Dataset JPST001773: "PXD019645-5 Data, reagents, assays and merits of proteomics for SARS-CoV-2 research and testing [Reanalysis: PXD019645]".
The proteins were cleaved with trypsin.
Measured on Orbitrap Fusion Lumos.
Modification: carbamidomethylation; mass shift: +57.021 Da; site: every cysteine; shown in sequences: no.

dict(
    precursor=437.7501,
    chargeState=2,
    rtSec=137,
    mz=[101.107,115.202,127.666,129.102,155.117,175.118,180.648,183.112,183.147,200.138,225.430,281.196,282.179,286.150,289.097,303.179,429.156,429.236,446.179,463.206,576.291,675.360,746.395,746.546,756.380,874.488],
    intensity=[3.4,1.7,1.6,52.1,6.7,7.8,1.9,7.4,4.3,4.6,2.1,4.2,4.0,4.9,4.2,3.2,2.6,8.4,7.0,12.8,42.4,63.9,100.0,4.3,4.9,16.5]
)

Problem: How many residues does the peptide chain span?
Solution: Residue count: 7.

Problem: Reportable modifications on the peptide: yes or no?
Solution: Nope.

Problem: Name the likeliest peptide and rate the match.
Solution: KAVLCQR - 99%

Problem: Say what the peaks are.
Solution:
746.395  y6
675.360  y5
576.291  y4
874.488  p
463.206  y3
429.236  p-NH3++
175.118  y1
183.112  b2-NH3
446.179  y3-NH3
286.150  y2-NH3
200.138  b2
281.196  b3-H2O
289.097  int. CQ
282.179  b3-NH3
101.107  a1
303.179  y2

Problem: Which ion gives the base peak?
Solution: Peak at m/z 746.395, assigned y6: the last 6 residues (AVLCQR), charge 1+.

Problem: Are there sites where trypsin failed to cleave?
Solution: 1, on the C-terminal side of K1.